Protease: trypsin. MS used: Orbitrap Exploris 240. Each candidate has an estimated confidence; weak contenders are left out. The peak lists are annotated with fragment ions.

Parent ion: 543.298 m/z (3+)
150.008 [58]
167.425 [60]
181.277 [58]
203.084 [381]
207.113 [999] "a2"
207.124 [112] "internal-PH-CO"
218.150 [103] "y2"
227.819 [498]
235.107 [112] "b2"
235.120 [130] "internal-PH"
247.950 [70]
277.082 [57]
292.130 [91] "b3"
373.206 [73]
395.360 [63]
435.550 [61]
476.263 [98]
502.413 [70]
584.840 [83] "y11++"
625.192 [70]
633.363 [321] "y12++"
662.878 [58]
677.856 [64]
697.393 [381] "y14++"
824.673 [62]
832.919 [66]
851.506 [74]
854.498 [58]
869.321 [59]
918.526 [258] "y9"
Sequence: SFGAPHITKDGVTVAK, 0.90
Mods: none | Formula: C73H118N20O22 | Bonds covered: 6 of 15 | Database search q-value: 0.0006 | Observed mass: 1626.872 Da | Order not fixed by the main ion series: S1-F2, H6-I7, T8-V14, A15-K16